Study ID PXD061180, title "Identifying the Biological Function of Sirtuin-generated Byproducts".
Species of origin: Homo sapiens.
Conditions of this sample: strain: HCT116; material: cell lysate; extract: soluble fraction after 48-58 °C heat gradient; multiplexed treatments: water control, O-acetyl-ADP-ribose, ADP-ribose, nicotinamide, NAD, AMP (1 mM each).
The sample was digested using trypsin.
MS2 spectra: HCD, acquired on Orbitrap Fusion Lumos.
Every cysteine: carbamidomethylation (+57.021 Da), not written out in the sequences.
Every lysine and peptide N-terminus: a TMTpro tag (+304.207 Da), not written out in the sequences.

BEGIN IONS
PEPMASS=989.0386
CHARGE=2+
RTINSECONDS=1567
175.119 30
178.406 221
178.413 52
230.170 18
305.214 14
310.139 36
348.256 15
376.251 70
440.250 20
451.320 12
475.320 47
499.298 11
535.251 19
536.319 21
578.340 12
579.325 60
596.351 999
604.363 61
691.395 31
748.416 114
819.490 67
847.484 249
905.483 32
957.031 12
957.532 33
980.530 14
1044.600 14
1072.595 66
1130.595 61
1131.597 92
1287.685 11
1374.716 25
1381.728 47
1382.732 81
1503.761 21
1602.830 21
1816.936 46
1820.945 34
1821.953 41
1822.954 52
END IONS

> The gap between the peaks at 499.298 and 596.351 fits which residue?
Between the peaks lies a gap of 97.053, matching proline (P), for which the residue mass is 97.053.

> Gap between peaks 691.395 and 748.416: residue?
The gap amounts to 57.021; the matching residue is glycine (G) at residue mass 57.021.

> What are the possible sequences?
AVESGVPQPPDPPVQR (confident, 99%)

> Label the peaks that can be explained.
175.119 is y1, 305.214 is intact tag, 310.139 is internal PPD, 348.256 is a1, 376.251 is b1, 475.320 is b2, 499.298 is y4, 535.251 is internal PQPPD, 579.325 is y5-NH3, 596.351 is y5, 604.363 is b3, 691.395 is b4, 748.416 is b5, 819.490 is a6, 847.484 is b6, 905.483 is y8, 980.530 is precursor-NH3++, 1044.600 is a8, 1072.595 is b8, 1130.595 is y10, 1381.728 is b11

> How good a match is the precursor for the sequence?
The theoretical m/z is 989.0399, which gives an error of -1.3 ppm.

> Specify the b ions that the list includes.
b1, b2, b3, b4, b5, b6, b8 and b11.

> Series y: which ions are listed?
y1, y4, y5, y8 and y10.